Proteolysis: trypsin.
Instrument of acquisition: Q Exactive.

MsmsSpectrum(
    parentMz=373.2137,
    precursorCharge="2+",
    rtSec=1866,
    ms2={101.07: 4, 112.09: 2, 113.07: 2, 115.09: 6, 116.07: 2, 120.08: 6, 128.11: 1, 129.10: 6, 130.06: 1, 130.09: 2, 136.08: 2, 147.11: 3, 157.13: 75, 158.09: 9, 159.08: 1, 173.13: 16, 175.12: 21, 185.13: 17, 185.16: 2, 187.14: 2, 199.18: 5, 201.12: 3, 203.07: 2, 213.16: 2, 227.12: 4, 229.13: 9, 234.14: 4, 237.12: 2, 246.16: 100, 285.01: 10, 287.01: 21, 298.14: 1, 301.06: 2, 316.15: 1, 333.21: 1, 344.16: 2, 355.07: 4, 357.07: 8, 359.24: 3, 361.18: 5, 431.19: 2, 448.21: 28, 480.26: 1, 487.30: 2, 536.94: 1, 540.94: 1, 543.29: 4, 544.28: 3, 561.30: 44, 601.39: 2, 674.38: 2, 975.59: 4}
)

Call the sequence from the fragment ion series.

The precursor's neutral mass is 744.413 Da, given m/z 373.2137 and charge 2+.

The y ions, taken from the C-terminus, build up from water plus a proton (19.018):
y1 175.12: +156.10 = R
y2 246.16: +71.04 = A
y3 361.18: +115.02 = D
y4 448.21: +87.03 = S
y5 561.30: +113.09 = L/I
y6 674.38: +113.08 = L/I
Remainder from the last y ion to MH+: 71.04 = A

ALLSDAR, calculated mass 744.413 Da, is the peptide that was matched. Telling L from I takes more than these masses.

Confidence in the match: confident
Marked peaks: 112.09 = imm. R-NH3 | 157.13 = a2 | 158.09 = y1-NH3 | 173.13 = int. LS-CO | 175.12 = y1 | 185.13 = b2 | 201.12 = int. LS | 203.07 = int. SD | 229.13 = y2-NH3 | 246.16 = y2 | 298.14 = int. LSD-H2O | 316.15 = int. LSD | 344.16 = y3-NH3 | 361.18 = y3 | 431.19 = y4-NH3 | 448.21 = y4 | 543.29 = y5-H2O | 544.28 = y5-NH3 | 561.30 = y5 | 674.38 = y6